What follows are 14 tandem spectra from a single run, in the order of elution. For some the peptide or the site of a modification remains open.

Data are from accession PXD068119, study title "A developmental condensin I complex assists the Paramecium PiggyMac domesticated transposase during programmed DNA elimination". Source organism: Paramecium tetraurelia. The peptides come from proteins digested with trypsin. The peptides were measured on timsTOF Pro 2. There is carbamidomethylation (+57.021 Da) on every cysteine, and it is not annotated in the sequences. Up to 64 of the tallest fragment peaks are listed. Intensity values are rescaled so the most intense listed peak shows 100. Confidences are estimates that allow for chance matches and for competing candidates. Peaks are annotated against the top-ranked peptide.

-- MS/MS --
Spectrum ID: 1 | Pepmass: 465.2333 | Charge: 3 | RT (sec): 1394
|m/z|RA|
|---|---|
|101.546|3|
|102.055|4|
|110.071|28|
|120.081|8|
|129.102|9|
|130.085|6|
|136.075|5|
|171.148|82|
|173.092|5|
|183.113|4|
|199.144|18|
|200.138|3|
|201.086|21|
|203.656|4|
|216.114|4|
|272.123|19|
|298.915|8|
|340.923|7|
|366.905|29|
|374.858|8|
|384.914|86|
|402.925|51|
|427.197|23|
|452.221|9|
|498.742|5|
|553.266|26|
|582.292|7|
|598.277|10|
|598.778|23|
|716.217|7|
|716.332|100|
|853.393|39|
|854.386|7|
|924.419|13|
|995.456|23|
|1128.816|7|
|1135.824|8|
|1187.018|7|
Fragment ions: 452.221 y3 +NYR | 553.266 y4 +T | 716.332 y5 +Y | 853.393 y6 +H | 427.197 y6^2 | 924.419 y7 +A | 995.456 y8 +A | 598.277 y10^2 +AE | 199.144 b2 +VV | 171.148 a2 | 173.092 int AE-CO | 201.086 int AE | 272.123 int AEA | 102.055 immonium E | 110.071 immonium H | 136.075 immonium Y
What it could be:
#1 VVAEAAHYTNYR (prob. 99%)
Intensity explained: 59% | Stretches of unproven order: A3-E4, N10-R12

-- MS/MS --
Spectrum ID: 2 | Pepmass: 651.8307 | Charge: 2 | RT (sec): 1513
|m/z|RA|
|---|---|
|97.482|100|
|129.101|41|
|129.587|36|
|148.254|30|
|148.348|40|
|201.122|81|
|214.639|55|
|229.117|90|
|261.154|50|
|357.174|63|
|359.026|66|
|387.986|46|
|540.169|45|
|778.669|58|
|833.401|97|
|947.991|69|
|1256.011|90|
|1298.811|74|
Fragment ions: 261.154 y2 +NK | 833.401 y7 | 229.117 b2 +VE | 357.174 b3 +Q | 129.101 y1-H2O | 201.122 a2
What it could be:
#1 VEQLTQDVENK (prob. 90%)
Intensity explained: 37% | Stretches of unproven order: V1-E2, T5-E9, N10-K11

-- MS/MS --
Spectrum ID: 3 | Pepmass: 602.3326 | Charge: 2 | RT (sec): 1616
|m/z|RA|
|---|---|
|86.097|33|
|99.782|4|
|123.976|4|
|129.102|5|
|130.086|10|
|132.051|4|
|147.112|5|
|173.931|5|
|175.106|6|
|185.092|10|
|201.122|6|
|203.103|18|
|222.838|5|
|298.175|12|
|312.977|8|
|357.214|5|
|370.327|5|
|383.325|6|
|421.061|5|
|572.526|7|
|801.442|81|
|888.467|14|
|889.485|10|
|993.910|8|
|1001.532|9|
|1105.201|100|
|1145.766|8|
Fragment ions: 147.112 y1 +K | 801.442 y8 | 888.467 y9 +S | 203.103 b2 +TT | 129.102 y1-H2O | 130.086 y1-NH3 | 185.092 b2-H2O | 298.175 b3-H2O | 175.106 a2 | 201.122 int LS | 86.097 immonium L/I
What it could be:
#1 TTLSPGSNVVTK (prob. 90%)
Intensity explained: 51% | Stretches of unproven order: P5-T11

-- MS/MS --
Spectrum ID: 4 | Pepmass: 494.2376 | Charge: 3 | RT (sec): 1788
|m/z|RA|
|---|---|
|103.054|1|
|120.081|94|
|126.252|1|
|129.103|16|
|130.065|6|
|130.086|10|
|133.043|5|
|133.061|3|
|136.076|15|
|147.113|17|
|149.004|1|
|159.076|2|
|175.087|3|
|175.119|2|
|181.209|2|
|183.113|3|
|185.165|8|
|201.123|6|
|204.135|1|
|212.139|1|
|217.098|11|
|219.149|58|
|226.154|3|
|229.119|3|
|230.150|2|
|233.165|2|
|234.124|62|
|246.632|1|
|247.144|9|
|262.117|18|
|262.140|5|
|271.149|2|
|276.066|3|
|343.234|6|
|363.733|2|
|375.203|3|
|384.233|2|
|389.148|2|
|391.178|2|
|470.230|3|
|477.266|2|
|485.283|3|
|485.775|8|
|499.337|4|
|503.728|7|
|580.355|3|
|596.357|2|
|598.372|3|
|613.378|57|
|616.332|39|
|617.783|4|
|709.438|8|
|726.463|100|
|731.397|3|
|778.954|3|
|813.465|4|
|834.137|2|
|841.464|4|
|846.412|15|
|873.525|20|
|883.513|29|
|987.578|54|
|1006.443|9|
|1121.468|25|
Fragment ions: 147.113 y1 +K | 262.140 y2 +D | 391.178 y3 +E | 616.332 y5 +PK | 846.412 y7 +TE | 1006.443 y8 +C | 503.728 y8^2 | 1121.468 y9 +D | 617.783 y10^2 +I | 247.144 b2 +FV | 129.103 y1-H2O | 130.086 y1-NH3 | 219.149 a2 | 389.148 int IDC | 120.081 immonium F | 133.043 immonium C(cam)
What it could be:
#1 FVIDCTEPKEDK (prob. 99%)
Intensity explained: 39% | Stretches of unproven order: F1-V2, T6-E7, P8-K9

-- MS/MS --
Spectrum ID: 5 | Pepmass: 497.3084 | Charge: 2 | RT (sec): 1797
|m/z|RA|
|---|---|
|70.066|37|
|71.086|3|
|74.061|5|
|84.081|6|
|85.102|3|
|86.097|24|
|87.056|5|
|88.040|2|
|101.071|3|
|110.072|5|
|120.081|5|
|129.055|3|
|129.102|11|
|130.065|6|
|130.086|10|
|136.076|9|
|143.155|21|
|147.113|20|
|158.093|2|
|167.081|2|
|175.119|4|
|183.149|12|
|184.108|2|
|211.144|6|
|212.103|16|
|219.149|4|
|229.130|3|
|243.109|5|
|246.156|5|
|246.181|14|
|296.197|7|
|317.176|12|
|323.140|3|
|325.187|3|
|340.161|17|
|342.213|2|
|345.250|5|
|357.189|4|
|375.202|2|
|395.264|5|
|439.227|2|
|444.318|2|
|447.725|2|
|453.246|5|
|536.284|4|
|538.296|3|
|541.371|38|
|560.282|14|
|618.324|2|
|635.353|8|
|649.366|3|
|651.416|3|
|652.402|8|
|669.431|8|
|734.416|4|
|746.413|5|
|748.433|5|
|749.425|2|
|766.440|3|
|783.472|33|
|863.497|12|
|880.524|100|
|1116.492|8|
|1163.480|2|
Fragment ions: 147.113 y1 +K | 246.181 y2 +V | 345.250 y3 +V | 444.318 y4 +V | 541.371 y5 +P | 669.431 y6 +Q | 783.472 y7 +N | 880.524 y8 +P | 211.144 b2 +LP | 325.187 b3 +N | 453.246 b4 +Q | 649.366 b6 +PV | 748.433 b7 +V | 129.102 y1-H2O | 130.086 y1-NH3 | 652.402 y6-NH3 | 766.440 y7-NH3 | 863.497 y8-NH3 | 183.149 a2 | 184.108 int PN-CO | 212.103 int PN | 243.109 int NQ | 296.197 int PVV | 340.161 int PNQ | 395.264 int PVVV | 439.227 int NQPV | 536.284 int PNQPV | 635.353 int PNQPVV | 70.066 immonium P | 84.081 immonium K-NH3 | 86.097 immonium L/I | 87.056 immonium N | 101.071 immonium Q
What it could be:
#1 LPNQPVVVK (prob. 99%)
Intensity explained: 74% | Stretches of unproven order: none

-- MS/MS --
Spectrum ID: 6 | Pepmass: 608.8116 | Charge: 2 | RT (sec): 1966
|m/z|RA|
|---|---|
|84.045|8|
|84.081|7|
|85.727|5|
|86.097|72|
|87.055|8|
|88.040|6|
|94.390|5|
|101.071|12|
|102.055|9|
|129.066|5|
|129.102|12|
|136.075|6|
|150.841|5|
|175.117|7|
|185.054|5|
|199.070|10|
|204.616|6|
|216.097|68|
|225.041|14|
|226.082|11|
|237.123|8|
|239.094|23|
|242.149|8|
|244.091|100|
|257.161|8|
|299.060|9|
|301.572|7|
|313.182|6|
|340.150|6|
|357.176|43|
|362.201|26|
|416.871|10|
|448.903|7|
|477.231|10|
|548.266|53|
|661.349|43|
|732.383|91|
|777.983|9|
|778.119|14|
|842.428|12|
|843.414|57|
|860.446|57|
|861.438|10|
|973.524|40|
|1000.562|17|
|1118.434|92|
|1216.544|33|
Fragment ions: 362.201 y3 +SQK | 477.231 y4 +D | 548.266 y5 +A | 661.349 y6 +I | 732.383 y7 +A | 860.446 y8 +Q | 973.524 y9 +I | 244.091 b2 +NE | 357.176 b3 +I | 129.102 y1-H2O | 257.161 y2-H2O | 842.428 y8-H2O | 843.414 y8-NH3 | 226.082 b2-H2O | 340.150 b3-NH3 | 87.055 a1 | 216.097 a2 | 242.149 int IQ | 84.045 immonium E-H2O | 84.081 immonium K-NH3 | 86.097 immonium L/I | 88.040 immonium D | 101.071 immonium Q | 102.055 immonium E
What it could be:
#1 NEIQAIADSQK (prob. 99%)
Intensity explained: 71% | Stretches of unproven order: N1-E2, S9-K11

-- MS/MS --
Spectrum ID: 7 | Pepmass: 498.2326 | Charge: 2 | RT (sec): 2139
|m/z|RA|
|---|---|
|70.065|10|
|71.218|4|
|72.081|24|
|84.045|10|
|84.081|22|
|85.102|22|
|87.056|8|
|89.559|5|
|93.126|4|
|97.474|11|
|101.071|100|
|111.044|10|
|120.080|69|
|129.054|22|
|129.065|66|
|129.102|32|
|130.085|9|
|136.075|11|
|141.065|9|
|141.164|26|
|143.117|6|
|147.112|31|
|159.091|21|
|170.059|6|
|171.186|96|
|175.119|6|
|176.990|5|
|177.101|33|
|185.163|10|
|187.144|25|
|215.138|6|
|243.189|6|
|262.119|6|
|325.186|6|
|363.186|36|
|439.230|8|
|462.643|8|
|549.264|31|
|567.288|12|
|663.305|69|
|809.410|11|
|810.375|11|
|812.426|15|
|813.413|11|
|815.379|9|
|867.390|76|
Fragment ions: 147.112 y1 +K | 363.186 y3 +SE | 549.264 y4 +W | 663.305 y5 +N | 810.375 y6 +F | 867.390 y7 +G | 129.065 b2 +GA | 129.102 y1-H2O | 130.085 y1-NH3 | 101.071 a2 | 262.119 int FN | 84.045 immonium E-H2O | 84.081 immonium K-NH3 | 87.056 immonium N | 120.080 immonium F | 159.091 immonium W
What it could be:
#1 GAGFNWSEK (prob. 99%)
Intensity explained: 58% | Stretches of unproven order: G1-A2, S7-E8

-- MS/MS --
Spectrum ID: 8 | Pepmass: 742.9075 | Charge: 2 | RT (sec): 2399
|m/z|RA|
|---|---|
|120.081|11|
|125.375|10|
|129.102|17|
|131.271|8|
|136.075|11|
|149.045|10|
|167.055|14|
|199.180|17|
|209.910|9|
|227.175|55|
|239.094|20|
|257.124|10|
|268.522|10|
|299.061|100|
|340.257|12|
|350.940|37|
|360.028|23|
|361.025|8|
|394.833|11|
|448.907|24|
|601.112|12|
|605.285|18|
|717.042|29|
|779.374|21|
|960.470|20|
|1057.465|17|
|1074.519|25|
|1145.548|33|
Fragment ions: 605.285 y5 | 960.470 y9 | 1074.519 y10 +N | 1145.548 y11 +A | 227.175 b2 +LL | 340.257 b3 +I | 129.102 y1-H2O | 199.180 a2
What it could be:
#1 LLIANGANINSQEK (prob. 90%)
Intensity explained: 33% | Stretches of unproven order: G6-I9, N10-K14

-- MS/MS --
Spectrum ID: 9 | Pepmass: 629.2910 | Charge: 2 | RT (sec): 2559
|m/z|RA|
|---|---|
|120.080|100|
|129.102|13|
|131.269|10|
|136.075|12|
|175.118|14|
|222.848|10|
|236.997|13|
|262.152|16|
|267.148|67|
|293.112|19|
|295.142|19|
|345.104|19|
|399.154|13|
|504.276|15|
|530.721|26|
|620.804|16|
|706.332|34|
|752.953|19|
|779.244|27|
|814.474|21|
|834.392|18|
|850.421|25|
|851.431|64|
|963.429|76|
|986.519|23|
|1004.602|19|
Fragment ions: 175.118 y1 +R | 262.152 y2 +S | 504.276 y4 +LE | 706.332 y6 +SD | 834.392 y7 +Q | 963.429 y8 +E | 295.142 b2 +FF | 267.148 a2 | 120.080 immonium F
What it could be:
#1 FFEQSDLESR (prob. 99%)
Intensity explained: 51% | Stretches of unproven order: S5-D6, L7-E8

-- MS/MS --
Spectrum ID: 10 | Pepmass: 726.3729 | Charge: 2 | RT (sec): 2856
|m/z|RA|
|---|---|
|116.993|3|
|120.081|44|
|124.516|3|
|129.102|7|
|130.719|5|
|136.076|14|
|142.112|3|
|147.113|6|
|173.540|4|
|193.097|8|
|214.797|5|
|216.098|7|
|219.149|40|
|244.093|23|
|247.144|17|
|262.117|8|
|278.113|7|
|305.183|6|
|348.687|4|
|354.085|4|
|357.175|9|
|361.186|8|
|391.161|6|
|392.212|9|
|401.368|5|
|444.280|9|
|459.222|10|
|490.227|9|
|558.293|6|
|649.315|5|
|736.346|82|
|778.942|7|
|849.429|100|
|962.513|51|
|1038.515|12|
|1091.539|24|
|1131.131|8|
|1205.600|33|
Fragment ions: 147.113 y1 +K | 305.183 y3 +SA | 392.212 y4 +S | 649.315 y6 +QE | 736.346 y7 +S | 849.429 y8 +L | 962.513 y9 +L | 1205.600 y11 +NE | 247.144 b2 +VF | 361.186 b3 +N | 490.227 b4 +E | 129.102 y1-H2O | 219.149 a2 | 216.098 int SQ | 244.093 int NE | 262.117 int FN | 357.175 int NEL | 391.161 int FNE | 120.081 immonium F
What it could be:
#1 VFNELLSQESSAK (prob. 99%)
Intensity explained: 77% | Stretches of unproven order: V1-F2, Q8-E9, S11-A12

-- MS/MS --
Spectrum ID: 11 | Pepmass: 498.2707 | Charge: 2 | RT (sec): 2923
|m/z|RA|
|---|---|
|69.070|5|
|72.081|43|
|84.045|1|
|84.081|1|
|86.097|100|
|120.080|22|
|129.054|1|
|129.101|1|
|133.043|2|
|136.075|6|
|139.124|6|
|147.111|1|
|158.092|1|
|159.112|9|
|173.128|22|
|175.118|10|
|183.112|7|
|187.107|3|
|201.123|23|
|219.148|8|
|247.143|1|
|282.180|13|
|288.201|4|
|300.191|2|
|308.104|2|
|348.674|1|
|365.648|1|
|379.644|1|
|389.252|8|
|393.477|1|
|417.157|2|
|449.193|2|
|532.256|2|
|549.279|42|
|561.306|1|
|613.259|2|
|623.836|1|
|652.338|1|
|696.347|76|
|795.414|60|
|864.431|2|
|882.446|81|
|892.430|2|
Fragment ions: 175.118 y1 +R | 288.201 y2 +I | 389.252 y3 +T | 549.279 y4 +C | 696.347 y5 +F | 348.674 y5^2 | 795.414 y6 +V | 882.446 y7 +S | 201.123 b2 +IS | 300.191 b3 +V | 158.092 y1-NH3 | 532.256 y4-NH3 | 864.431 y7-H2O | 183.112 b2-H2O | 282.180 b3-H2O | 173.128 a2 | 159.112 int SV-CO | 187.107 int SV | 219.148 int VF-CO | 247.143 int VF | 308.104 int FC | 72.081 immonium V | 86.097 immonium L/I | 120.080 immonium F | 133.043 immonium C(cam)
What it could be:
#1 ISVFCTIR (prob. 99%)
Intensity explained: 93% | Stretches of unproven order: none

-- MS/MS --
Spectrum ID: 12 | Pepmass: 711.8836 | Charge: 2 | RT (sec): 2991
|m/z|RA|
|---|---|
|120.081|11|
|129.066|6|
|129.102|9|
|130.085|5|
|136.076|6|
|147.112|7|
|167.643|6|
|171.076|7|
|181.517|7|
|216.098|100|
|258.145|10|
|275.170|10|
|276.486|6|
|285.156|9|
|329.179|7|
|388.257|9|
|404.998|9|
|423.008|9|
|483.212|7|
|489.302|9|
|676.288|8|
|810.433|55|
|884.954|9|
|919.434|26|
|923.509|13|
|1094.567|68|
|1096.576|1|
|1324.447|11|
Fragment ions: 147.112 y1 +K | 275.170 y2 +Q | 388.257 y3 +I | 489.302 y4 +T | 810.433 y7 +SAY | 923.509 y8 +L | 1094.567 y10 +GN | 216.098 b2 +TN | 329.179 b3 +I | 129.102 y1-H2O | 130.085 y1-NH3 | 258.145 y2-NH3 | 483.212 b5-NH3 | 285.156 int NIG | 136.076 immonium Y
What it could be:
#1 TNIGNLSAYTIQK (prob. 99%)
Intensity explained: 74% | Stretches of unproven order: T1-N2, G4-N5, S7-Y9

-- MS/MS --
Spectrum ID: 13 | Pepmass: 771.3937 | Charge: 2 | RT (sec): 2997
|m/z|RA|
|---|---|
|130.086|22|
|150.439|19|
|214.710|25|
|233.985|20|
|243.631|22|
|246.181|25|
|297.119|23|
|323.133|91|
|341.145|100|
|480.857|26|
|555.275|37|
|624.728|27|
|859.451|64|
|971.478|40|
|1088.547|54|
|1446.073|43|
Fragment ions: 246.181 y2 +VK | 859.451 y7 | 1088.547 y9 +TQ | 341.145 b3 +[-17.0265]-QTQ | 555.275 b5 +LT | 130.086 y1-NH3 | 323.133 b3-H2O
What it could be:
#1 [-17.0265]-QTQLTQDQIQEVK (prob. 90%)
Intensity explained: 62% | Stretches of unproven order: Q1-Q3, D7-E11, V12-K13

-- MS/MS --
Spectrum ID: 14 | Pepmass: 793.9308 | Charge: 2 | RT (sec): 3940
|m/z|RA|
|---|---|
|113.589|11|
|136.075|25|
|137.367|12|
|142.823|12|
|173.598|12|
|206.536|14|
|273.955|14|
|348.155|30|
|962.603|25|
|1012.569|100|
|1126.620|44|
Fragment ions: 1012.569 y10 | 1126.620 y11 +N | 348.155 b3 +SPY | 136.075 immonium Y
What it could be:
#1 SPYINPVSGLVVADR (prob. 60%)